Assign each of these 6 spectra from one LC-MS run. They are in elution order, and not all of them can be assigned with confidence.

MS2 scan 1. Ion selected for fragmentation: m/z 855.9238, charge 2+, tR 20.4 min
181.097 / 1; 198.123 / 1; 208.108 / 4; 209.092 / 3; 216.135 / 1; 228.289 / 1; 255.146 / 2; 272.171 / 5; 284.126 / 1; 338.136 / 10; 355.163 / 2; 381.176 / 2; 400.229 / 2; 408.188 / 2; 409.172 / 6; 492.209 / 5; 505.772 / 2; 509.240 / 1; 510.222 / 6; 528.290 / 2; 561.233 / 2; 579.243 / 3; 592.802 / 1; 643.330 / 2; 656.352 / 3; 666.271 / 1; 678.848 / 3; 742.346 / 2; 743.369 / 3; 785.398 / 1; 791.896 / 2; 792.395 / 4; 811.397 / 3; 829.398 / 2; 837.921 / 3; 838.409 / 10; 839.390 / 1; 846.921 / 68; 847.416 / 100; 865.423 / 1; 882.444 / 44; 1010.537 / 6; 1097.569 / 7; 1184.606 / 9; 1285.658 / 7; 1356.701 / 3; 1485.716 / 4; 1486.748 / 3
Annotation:
272.171 → y2+
400.229 → y3+
528.290 → y4+
656.352 → y5+
785.398 → y6+
882.444 → y7+
1010.537 → y8+
505.772 → y8++
1097.569 → y9+
1184.606 → y10+
592.802 → y10++
1285.658 → y11+
643.330 → y11++
1356.701 → y12+
678.848 → y12++
1485.716 → y13+
743.369 → y13++
791.896 → y14++
355.163 → b3+
829.398 → b8+
255.146 → y2-NH3+
865.423 → y7-NH3+
208.108 → b2-H2O+
209.092 → b2-NH3+
338.136 → b3-NH3+
408.188 → b4-H2O+
409.172 → b4-NH3+
509.240 → b5-H2O+
510.222 → b5-NH3+
811.397 → b8-H2O+
198.123 → a2+
846.921 → precursor-H2O++
847.416 → precursor-NH3++
216.135 → int. SK
792.395 → y14++ M+1
Hits:
1) QPEATSSKPEQQQPR, medium, 75%

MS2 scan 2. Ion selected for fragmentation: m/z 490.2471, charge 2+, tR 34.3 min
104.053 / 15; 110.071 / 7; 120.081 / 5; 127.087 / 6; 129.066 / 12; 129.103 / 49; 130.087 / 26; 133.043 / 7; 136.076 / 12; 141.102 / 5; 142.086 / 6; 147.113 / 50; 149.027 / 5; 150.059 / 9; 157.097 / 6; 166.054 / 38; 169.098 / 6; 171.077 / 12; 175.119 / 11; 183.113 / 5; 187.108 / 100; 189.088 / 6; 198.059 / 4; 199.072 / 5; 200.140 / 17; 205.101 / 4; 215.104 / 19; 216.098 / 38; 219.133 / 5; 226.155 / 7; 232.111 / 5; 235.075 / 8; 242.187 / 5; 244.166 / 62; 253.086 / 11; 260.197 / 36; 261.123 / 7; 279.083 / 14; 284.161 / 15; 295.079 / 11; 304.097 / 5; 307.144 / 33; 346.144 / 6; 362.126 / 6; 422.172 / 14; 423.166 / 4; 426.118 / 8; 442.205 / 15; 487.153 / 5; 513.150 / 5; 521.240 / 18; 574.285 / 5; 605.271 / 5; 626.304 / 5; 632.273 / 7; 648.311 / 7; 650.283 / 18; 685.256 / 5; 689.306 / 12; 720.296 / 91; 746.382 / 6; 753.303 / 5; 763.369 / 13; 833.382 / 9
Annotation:
147.113 → y1+
260.197 → y2+
442.205 → b3+
605.271 → b4+
720.296 → b5+
833.382 → b6+
129.103 → y1-H2O+
130.087 → y1-NH3+
242.187 → y2-H2O+
763.369 → y6-H2O+
136.076 → immonium Y
Hits:
1) (ac)-RQDYDLK, medium, 80%

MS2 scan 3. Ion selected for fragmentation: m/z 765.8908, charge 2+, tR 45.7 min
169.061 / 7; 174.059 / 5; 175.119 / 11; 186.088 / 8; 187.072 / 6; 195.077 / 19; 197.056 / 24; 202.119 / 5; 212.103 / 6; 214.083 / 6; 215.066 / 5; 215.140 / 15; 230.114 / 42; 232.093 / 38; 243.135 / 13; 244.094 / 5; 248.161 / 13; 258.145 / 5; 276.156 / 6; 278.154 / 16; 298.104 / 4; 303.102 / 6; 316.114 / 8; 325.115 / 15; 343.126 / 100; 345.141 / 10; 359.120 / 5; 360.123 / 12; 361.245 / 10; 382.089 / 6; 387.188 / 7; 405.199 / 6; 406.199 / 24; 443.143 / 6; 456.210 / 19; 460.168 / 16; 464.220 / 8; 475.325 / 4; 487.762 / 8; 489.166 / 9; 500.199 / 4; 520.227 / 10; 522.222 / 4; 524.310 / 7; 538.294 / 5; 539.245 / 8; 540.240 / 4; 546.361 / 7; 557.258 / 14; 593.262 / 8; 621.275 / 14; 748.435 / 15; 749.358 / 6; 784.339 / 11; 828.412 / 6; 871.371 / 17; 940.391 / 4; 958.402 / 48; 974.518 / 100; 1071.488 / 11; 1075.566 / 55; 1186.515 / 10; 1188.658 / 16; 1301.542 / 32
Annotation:
475.325 → y4+
546.361 → y5+
974.518 → y9+
487.762 → y9++
1075.566 → y10+
1188.658 → y11+
215.066 → b2+
343.126 → b3+
456.210 → b4+
557.258 → b5+
197.056 → b2-H2O+
325.115 → b3-H2O+
539.245 → b5-H2O+
187.072 → a2+
186.088 → int. GQ
215.140 → int. IT
387.188 → int. DASL
500.199 → int. PESDA
Hits:
1) (ac)-DGQITPESDASLKK, very low, 30%

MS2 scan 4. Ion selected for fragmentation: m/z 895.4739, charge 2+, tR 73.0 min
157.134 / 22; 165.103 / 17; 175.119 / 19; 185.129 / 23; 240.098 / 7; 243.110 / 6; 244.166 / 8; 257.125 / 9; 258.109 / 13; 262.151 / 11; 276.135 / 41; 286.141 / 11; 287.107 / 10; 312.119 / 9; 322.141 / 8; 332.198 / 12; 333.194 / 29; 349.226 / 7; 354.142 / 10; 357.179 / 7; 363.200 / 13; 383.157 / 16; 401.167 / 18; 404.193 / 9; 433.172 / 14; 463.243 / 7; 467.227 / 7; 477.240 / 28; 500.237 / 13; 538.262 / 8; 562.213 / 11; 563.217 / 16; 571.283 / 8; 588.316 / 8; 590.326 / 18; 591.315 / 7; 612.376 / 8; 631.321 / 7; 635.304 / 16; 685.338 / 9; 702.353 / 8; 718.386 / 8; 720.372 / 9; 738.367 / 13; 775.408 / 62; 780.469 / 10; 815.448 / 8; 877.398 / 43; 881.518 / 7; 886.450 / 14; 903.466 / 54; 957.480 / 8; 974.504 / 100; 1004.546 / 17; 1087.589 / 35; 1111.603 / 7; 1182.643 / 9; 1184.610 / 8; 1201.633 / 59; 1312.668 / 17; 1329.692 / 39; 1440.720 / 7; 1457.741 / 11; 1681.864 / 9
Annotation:
175.119 → y1+
262.151 → y2+
363.200 → y3+
477.240 → y4+
590.326 → y5+
718.386 → y6+
775.408 → y7+
903.466 → y8+
974.504 → y9+
1087.589 → y10+
1201.633 → y11+
1329.692 → y12+
1457.741 → y13+
185.129 → b2+
332.198 → b3+
588.316 → b5+
702.353 → b6+
815.448 → b7+
957.480 → y9-NH3+
1184.610 → y11-NH3+
1312.668 → y12-NH3+
1440.720 → y13-NH3+
720.372 → y13-H2O++
685.338 → b6-NH3+
157.134 → a2+
243.110 → int. QN
257.125 → int. QQ
276.135 → int. FQ
404.193 → int. FQQ
Hits:
1) ALFQQNLAQGQINTSR with an M+1 precursor, high, 99%
Formula: C76H125N25O25
Theoretical neutral mass: 1787.9278 Da
Species: Bombyx mori

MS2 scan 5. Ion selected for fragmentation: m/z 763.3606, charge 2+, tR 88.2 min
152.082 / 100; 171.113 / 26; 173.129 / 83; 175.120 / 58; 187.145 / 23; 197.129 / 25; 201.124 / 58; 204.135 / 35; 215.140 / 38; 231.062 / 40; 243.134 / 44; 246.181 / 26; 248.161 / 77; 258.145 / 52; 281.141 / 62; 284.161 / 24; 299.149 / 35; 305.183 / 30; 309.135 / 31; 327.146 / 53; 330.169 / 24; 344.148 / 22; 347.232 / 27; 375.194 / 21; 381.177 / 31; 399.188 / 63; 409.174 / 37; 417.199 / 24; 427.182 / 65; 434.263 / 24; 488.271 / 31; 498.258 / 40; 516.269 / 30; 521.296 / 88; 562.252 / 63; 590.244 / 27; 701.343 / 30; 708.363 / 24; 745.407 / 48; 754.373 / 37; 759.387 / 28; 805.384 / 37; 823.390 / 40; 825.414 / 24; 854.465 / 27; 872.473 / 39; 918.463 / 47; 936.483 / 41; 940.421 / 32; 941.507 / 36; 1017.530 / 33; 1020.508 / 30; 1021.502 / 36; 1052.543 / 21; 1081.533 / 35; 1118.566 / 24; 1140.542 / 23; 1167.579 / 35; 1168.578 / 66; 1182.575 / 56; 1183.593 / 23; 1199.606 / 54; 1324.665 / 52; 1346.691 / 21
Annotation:
246.181 → y2+
708.363 → y6+
805.384 → y7+
918.463 → y8+
1081.533 → y9+
1182.575 → y10+
231.062 → b2+
344.148 → b3+
854.465 → y8-CH4SO+
1017.530 → y9-CH4SO+
1346.691 → y12-CH4SO+
427.182 → b4-H2O+
590.244 → b5-H2O+
Hits:
1) DDLTYLD(-h2o)SDM(ox)LVK, medium, 70%
2) DDLT(-h2o)YLDSDM(ox)LVK, very low, 15%
Same sequence; the site is what is uncertain.

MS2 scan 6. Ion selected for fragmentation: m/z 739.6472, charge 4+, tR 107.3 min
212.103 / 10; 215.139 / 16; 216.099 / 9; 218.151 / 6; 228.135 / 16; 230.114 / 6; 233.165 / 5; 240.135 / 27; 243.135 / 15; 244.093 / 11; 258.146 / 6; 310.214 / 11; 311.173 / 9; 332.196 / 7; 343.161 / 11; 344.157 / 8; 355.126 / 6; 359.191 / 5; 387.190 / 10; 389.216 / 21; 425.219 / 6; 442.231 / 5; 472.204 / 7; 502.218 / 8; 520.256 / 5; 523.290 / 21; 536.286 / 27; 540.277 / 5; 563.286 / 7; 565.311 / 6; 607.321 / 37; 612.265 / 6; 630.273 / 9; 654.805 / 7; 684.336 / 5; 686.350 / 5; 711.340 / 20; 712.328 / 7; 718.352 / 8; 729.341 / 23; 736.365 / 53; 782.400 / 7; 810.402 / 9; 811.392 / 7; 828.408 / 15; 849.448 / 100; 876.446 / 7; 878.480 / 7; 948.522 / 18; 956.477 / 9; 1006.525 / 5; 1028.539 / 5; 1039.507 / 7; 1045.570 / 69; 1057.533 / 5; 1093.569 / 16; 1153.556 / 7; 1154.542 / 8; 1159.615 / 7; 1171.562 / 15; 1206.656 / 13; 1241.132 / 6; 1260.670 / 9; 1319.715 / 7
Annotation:
565.311 → y4+
878.480 → y7+
1006.525 → y8+
1093.569 → y9+
1206.656 → y10+
1319.715 → y11+
215.139 → b2+
876.446 → b9+
310.214 → b3-H2O+
684.336 → b14-H2O++
Hits:
1) ITIFGESAGGHSVELHLLSQAEILYNR with an M+1 precursor, fairly high, 90%
Formula: C132H208N36O41
Theoretical neutral mass: 2953.5298 Da
Species: Bombyx mori

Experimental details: Taxonomy: Bombyx mori. enzyme=trypsin. Instrument: Orbitrap Exploris 480; fragmentation: HCD.